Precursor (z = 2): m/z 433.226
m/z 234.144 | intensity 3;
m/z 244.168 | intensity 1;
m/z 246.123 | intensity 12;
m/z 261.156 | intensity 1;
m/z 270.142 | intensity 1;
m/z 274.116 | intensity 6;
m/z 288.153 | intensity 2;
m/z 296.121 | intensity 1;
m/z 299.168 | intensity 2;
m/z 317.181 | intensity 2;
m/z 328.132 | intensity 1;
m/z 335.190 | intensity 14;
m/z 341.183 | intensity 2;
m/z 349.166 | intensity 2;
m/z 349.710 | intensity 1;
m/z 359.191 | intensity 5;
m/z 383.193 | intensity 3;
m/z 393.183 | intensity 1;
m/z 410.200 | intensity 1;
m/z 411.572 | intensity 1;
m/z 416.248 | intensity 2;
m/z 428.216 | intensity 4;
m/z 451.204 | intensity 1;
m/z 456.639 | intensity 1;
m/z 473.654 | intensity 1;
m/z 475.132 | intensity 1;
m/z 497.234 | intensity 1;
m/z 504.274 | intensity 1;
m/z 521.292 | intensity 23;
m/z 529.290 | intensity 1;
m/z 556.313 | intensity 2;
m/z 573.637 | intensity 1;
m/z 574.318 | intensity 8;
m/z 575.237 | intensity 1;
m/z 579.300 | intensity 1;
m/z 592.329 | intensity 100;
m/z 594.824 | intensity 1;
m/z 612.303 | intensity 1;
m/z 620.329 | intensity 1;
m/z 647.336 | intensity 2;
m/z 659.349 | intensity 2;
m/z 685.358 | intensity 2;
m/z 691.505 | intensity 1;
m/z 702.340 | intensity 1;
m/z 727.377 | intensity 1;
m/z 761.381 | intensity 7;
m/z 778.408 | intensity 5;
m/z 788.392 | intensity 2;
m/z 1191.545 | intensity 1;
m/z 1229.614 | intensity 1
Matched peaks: [(234.144, "y2+"), (335.190, "y3+"), (521.292, "y5+"), (592.329, "y6+"), (778.408, "y7+"), (274.116, "b2+"), (317.181, "y3-H2O+"), (416.248, "y4-H2O+"), (574.318, "y6-H2O+"), (288.153, "y6-NH3++"), (761.381, "y7-NH3+"), (246.123, "a2+"), (359.191, "ASVT internal")]
Hits: {"SWASVTSK": 0.99}
PTMs: none | Molecular formula: C38H60N10O13 | Monoisotopic mass: 864.4341 Da | Matched intensity: 78% | Bonds covered: 5 of 7 | Measured neutral mass: 864.437 Da

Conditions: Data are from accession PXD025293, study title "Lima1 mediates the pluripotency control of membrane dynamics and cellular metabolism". Sample species: Mus musculus. Conditions of this sample: treatment: proximity-dependent biotinylation of Lima1 interactors; extract: anti-biotin antibody enrichment of biotinylated peptides. Protease for the digest: trypsin. Acquired on timsTOF Pro. Fragment peaks have been charge-reduced to 1+ wherever their charge could be determined.